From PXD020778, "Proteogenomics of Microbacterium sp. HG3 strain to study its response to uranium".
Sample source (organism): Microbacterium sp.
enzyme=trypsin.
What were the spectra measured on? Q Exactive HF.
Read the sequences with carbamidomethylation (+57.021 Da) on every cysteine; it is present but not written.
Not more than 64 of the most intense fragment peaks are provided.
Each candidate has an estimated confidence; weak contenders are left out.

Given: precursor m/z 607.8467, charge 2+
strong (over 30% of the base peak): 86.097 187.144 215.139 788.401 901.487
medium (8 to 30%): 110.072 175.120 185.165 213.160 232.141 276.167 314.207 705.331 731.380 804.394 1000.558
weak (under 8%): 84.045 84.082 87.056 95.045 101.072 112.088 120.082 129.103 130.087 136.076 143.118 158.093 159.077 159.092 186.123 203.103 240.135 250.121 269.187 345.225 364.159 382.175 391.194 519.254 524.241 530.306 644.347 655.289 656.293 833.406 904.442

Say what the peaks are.
175.120 (y1+ +R) | 232.141 (y2+ +G) | 345.225 (y3+ +L) | 530.306 (y5+ +GQ) | 644.347 (y6+ +N) | 731.380 (y7+ +S) | 788.401 (y8+ +G) | 901.487 (y9+ +L) | 1000.558 (y10+ +V) | 215.139 (b2+ +TL) | 314.207 (b3+ +V) | 158.093 (y1-NH3+) | 187.144 (a2+) | 185.165 (int(LV-CO)) | 213.160 (int(LV)) | 84.045 (imm(Q-NH3)) | 86.097 (imm(L/I)) | 87.056 (imm(N)) | 101.072 (imm(Q)) | 112.088 (imm(R-NH3))

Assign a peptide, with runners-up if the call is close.
TLVLGSNGQLGR
Confidence in the match: 0.99

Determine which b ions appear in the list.
b2 and b3.

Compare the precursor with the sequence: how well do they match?
The m/z should be 607.8462 in theory, so the error is +0.8 ppm.

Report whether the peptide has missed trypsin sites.
No missed sites.

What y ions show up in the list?
y1, y2, y3, y5, y6, y7, y8, y9 and y10.